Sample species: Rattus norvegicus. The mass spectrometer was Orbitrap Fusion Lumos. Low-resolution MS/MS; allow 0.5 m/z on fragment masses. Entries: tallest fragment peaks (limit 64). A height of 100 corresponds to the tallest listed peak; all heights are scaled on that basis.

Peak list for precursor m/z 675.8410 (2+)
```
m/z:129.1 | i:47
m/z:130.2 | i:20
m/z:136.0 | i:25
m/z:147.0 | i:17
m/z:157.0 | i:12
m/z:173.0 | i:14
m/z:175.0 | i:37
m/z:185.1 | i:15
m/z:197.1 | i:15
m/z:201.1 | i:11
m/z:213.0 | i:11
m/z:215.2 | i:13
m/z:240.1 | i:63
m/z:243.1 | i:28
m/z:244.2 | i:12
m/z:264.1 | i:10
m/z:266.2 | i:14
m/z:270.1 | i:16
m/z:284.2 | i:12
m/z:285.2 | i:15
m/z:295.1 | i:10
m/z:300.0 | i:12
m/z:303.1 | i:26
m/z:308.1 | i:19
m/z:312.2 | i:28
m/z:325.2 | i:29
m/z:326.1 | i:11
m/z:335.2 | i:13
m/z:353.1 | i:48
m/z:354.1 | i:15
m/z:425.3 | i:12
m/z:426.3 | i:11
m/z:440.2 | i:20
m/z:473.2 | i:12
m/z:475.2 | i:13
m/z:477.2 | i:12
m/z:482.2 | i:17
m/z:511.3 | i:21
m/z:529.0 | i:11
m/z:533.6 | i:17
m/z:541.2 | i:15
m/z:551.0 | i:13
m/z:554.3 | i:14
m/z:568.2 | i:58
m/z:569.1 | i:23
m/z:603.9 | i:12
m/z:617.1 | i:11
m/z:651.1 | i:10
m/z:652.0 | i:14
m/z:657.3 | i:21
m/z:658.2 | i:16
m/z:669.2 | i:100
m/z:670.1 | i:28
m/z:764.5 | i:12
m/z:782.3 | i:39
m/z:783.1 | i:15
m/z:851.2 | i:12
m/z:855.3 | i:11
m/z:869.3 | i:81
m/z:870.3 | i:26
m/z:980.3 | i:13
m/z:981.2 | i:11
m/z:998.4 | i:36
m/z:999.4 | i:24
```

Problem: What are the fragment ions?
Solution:
y1-H2O: 157.0
y1: 175.0
b2: 240.1
y2: 303.1
a3: 325.2
b3-H2O or y6^2+: 335.2
b3: 353.1
b3 iso1: 354.1
y3: 440.2
b4: 482.2
y4: 511.3
a5: 541.2
y5: 568.2
y6: 669.2
y6 iso1: 670.1
y7: 782.3
y7 iso1: 783.1
y8: 869.3
y8 iso1: 870.3
y9: 998.4
y9 iso1: 999.4

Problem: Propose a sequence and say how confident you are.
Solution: [Ammonia-loss]-QQIESLTGAHQR
P(correct): 0.99

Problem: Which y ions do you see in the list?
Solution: y1, y2, y3, y4, y5, y6, y7, y8 and y9.

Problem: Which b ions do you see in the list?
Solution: b2, b3 and b4.

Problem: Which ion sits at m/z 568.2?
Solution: m/z 568.2 represents y5, namely the last 5 residues (GAHQR), charge 1+.